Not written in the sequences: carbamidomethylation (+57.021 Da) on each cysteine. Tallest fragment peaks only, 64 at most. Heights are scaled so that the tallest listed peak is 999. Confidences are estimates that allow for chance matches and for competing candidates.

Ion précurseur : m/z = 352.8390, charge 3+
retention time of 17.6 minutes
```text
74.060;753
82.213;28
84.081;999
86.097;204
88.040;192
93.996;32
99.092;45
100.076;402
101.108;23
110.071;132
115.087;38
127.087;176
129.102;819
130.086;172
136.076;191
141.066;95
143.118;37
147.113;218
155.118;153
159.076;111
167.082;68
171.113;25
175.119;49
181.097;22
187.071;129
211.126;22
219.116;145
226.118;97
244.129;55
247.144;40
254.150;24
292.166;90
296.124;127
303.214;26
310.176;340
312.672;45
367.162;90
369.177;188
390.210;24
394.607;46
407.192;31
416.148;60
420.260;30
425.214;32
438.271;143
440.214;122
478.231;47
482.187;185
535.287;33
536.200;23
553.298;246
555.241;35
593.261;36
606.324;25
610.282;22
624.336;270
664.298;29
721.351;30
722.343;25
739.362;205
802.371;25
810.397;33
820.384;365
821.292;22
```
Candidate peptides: {"M(+15.99)VADADKYK": 0.99}
Modifications: oxidation on M1 | Calculated mass: 1055.4957 Da | Mass error: -0.5 ppm | Bond coverage: 7 of 8
Interpreted peaks: 147.113 = y1+, 74.060 = y1++, 310.176 = y2+, 438.271 = y3+, 553.298 = y4+, 624.336 = y5+, 312.672 = y5++, 739.362 = y6+, 810.397 = y7+, 129.102 = y1-H2O+, 130.086 = y1-NH3+, 292.166 = y2-H2O+, 420.260 = y3-H2O+, 211.126 = y3-NH3++, 535.287 = y4-H2O+, 606.324 = y5-H2O+, 721.351 = y6-H2O+, 254.150 = b3-CH4SO+, 369.177 = b4-CH4SO+, 440.214 = b5-CH4SO+, 555.241 = b6-CH4SO+, 219.116 = a2+, 407.192 = int. DKY, 478.231 = int. ADKY, 84.081 = Imm-K-NH3, 88.040 = Imm-D, 101.108 = Imm-K, 136.076 = Imm-Y

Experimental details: The sample was prepared from Schistosoma mansoni. Conditions of this sample: material: esophageal fragment; time: adult, 45 days after mouse infection. The protein sample was treated with trypsin for digestion.